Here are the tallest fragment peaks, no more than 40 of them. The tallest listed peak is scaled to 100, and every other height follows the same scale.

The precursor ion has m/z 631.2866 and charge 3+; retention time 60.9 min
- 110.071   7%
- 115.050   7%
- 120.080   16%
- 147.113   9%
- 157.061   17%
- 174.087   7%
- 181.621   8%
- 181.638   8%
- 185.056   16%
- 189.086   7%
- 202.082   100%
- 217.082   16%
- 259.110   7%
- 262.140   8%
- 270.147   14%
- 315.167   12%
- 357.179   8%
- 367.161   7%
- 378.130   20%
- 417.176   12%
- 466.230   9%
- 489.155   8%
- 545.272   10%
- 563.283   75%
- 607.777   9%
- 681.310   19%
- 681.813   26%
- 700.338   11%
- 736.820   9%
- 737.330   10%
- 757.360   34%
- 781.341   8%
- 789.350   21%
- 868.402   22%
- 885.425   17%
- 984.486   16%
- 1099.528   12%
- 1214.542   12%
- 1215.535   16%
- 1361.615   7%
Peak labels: 202.08: b2, 563.28: y5, 757.36: y7, 681.81: y12^2 iso1, 868.40: y8-NH3, 789.35: y14^2, 378.13: internal-FDD, 681.31: y12^2, 885.43: y8, 1215.54: y11 iso1, 217.08: internal-SE, 185.06: b2-NH3, 120.08: immonium F, 984.49: y9, 1214.54: y11, 1099.53: y10, 417.18: internal-PGFD, 315.17: b3, 700.34: y6, 545.27: y5-H2O, 736.82: y13-H2O^2, 466.23: y4, 607.78: y11^2, 147.11: y1, 262.14: y2, 174.09: a2, 1361.62: y12, 110.07: immonium H, 189.09: internal-SE-CO
Best match: SNLSEFDDVQGHPGFDK
ID confidence: confident, 99%
Formula: C82H118N22O30; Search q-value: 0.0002; Observed mass: 1890.838 Da

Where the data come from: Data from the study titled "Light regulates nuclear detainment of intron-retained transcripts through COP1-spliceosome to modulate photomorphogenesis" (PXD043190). Sampled organism(s): Arabidopsis thaliana. Recorded for this sample: genotype: DCS3 overexpression (HA tag); treatment: immunoprecipitation bait DCS3 (HA tag). The proteins had been digested by trypsin. Which instrument and fragmentation? Orbitrap Fusion and HCD.